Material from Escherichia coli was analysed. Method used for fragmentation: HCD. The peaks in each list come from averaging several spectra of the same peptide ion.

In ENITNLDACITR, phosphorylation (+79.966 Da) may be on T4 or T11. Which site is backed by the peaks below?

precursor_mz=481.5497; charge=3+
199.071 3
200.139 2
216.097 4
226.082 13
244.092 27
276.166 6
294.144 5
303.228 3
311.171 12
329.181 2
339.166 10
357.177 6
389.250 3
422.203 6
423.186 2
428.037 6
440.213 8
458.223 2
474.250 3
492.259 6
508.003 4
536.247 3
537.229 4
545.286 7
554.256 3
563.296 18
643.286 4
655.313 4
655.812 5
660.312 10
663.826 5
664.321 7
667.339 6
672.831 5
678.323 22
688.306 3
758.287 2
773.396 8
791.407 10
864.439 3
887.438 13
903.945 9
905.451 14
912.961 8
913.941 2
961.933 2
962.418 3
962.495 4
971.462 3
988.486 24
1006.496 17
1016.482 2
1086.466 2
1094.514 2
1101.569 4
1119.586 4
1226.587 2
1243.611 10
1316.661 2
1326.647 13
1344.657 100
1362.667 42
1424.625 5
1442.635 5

It sits on T4: ENIT[Phospho]NLDACITR. Placement on T4 fits y5 at 563.296, y6 at 678.323 and y8 at 905.451; placement on T11 does not.

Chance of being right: 99%
Peaks accounted for: a2 at 216.10; b2-H2O at 226.08; b2 at 244.09; y2 at 276.17; a3 at 329.18; b3-H2O at 339.17; b3 at 357.18; y3 at 389.25; b4-H3PO4 at 440.21; y4-H2O at 474.25; y4 at 492.26; y5-H2O at 545.29; b5-H3PO4 at 554.26; y5 at 563.30; y6-H2O at 660.31; b6-H3PO4 at 667.34; y6 at 678.32; y7-H2O at 773.40; y7 at 791.41; y8-H2O at 887.44; y8 at 905.45; y9-H3PO4 at 988.49; y9 at 1086.47; y10-H3PO4 at 1101.57; precursor at 1442.64